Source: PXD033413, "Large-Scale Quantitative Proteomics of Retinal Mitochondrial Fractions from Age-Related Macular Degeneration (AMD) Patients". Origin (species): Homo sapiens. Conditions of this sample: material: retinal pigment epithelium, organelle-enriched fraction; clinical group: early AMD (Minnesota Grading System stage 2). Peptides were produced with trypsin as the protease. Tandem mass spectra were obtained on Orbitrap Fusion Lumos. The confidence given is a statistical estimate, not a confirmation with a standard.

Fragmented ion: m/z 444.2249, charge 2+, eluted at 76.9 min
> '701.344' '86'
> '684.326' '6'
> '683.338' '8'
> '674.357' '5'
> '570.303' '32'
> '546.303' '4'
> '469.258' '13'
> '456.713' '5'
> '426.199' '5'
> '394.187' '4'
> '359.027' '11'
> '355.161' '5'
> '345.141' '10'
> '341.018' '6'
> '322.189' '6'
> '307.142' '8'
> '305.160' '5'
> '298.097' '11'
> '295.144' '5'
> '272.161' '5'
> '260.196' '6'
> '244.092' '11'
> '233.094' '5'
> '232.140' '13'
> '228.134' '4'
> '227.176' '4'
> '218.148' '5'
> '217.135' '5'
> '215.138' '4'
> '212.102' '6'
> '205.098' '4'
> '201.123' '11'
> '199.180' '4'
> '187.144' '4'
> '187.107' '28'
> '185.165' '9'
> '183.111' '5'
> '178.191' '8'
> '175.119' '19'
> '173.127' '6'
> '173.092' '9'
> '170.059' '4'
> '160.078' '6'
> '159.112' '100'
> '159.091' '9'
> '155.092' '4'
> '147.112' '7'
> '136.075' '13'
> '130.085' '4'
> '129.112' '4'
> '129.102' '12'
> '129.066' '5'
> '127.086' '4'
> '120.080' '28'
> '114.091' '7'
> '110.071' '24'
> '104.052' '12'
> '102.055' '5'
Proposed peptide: SVMTFFR (prob. 0.99)
Modified residues: none
Molecular formula: C41H62N10O10S
Precursor error: -2.1 ppm
Protein: Long-chain-fatty-acid--CoA ligase 5 (ACSL5, Q9ULC5)
Protein positions: 426-432
Species: Homo sapiens
Neutral mass: 886.435 Da
Specificity: one end was not made by the enzyme
Residues the ladder does not order: S1-V2
Fragment annotation: imm(M) 104.052, imm(F) 120.080, imm(R) 129.112, a2 159.112, y1 175.119, b2 187.107, int. MT 233.094, int. FF 295.144, y2-NH3 305.160, y2 322.189, y3 469.258, y4 570.303, y5-H2O 683.338, y5 701.344